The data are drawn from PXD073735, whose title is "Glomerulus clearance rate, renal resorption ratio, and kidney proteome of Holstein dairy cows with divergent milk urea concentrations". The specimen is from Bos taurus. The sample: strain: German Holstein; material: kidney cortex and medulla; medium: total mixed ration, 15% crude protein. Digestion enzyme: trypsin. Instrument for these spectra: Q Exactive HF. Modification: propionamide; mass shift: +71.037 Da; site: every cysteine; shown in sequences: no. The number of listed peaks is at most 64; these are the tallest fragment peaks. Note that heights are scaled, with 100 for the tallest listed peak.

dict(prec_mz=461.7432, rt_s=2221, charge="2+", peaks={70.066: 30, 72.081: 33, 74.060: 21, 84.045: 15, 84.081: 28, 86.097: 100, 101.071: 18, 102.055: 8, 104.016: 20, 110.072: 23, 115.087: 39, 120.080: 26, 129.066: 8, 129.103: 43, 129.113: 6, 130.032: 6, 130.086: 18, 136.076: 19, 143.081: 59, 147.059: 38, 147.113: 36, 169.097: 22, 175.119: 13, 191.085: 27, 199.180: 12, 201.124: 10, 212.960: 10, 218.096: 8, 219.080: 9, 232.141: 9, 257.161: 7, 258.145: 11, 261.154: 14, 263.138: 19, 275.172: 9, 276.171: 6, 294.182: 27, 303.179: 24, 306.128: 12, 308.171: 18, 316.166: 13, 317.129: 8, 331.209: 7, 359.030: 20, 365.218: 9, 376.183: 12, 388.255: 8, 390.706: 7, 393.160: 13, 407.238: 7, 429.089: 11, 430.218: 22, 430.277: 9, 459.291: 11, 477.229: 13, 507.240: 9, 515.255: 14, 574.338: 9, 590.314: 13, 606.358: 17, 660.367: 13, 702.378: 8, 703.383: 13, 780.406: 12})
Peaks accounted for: 147.11 y1; 275.17 y2; 388.26 y3; 459.29 y4; 606.36 y5; 780.41 y6; 390.71 y6++; 143.08 b2; 317.13 b3; 129.10 y1-H2O; 130.09 y1-NH3; 257.16 y2-H2O; 258.15 y2-NH3; 115.09 a2; 393.16 int ACF; 84.05 Q-NH3 immonium; 84.08 K-NH3 immonium; 86.10 L/I immonium; 101.07 Q immonium; 120.08 F immonium
Proposed peptides:
* AACFAIQK, probability 0.99
Modified residues: only the fixed ones
Chemical formula: C41H67N11O11S
Monoisotopic mass: 921.4742 Da
Mass error: -2.6 ppm
Bond coverage: 6 of 7
Protein match: Serine palmitoyltransferase 1 (SPTLC1, Q3MHG1)
Residues: 190-197
Taxon: Bos taurus
Precursor neutral mass: 921.472 Da